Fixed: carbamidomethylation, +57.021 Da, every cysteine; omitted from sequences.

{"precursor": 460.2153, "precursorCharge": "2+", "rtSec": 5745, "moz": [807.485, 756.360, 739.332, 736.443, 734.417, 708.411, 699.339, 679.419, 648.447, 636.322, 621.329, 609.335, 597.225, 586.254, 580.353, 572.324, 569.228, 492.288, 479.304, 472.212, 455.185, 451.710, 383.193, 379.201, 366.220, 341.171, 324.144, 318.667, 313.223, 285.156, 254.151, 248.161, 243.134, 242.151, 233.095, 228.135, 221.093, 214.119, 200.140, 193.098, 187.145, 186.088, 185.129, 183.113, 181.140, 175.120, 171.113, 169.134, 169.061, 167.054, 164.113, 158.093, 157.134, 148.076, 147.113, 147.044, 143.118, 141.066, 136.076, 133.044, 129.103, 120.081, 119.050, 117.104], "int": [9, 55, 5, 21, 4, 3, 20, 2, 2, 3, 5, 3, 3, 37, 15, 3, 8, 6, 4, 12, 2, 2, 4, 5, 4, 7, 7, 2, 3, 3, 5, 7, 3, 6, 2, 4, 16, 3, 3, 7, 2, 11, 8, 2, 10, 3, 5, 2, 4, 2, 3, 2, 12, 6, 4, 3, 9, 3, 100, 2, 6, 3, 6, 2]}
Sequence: YGLNMCR[+6.0201]
Assignment confidence: confident, 99%
Next best: none in contention
Theoretical neutral mass: 918.4147 Da
Explained intensity: 60%
Backbone bonds with an ion: 6 of 6
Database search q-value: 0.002
Protein: Small ribosomal subunit protein uS14 (RPS29, P62273)
Location: 34-40
Protein's organism: Homo sapiens
Order not shown by the fragments: none
Labelled peaks:
y1 181.140
y2 341.171
y3 472.212
y4 586.254
y5 699.339
y6 756.360
b2 221.093
y1-NH3 164.113
y2-NH3 324.144
y3-NH3 455.185
y4-NH3 569.228
y6-NH3 739.332
a2 193.098
internal GL-CO 143.118
internal GL 171.113
internal LN-CO 200.140
internal LN 228.135
internal GLN 285.156
immonium C(cam) 133.044
immonium Y 136.076

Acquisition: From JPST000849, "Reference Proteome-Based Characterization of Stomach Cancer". The sample was obtained from Homo sapiens. Experimental condition: strain: SNU-5; material: cells; health: stomach cancer; fraction: fraction 7. Enzymatic digestion was performed using trypsin. Run on Q Exactive, fragmented with HCD.